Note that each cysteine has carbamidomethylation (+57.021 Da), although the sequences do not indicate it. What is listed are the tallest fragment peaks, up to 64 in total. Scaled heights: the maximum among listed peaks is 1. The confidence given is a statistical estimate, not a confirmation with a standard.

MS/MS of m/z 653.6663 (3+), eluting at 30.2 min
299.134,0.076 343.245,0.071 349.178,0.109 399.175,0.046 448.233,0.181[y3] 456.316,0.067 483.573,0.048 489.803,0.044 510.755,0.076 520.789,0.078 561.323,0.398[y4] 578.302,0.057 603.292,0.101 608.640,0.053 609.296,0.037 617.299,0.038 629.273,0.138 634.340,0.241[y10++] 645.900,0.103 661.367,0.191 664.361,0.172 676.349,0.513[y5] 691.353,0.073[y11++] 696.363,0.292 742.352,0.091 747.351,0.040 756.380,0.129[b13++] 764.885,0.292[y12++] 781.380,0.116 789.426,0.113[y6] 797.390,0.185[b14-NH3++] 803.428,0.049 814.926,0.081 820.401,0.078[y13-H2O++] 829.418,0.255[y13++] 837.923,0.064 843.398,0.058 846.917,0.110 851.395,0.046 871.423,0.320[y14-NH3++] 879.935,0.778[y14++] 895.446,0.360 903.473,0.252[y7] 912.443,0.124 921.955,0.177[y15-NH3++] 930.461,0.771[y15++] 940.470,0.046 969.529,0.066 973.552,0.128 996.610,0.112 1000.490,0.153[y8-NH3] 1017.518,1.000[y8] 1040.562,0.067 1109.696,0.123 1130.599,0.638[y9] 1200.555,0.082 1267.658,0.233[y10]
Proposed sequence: VTTEFNHINNLDLVCR[Methyl]
Probability: 0.90
Competing matches: nothing close
Elemental formula: C84H135N25O27S
Explained intensity: 66%
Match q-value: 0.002
Source protein: Phytochrome-associated serine/threonine-protein phosphatase 1 (FYPP1, Q9SX52)

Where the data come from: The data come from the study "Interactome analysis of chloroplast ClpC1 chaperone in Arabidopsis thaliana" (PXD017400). The origin of the sample is Arabidopsis thaliana. Sample details: material: rosette leaf, StrepTactin affinity eluate. Protein digestion was performed with trypsin. The instrument used was Q Exactive.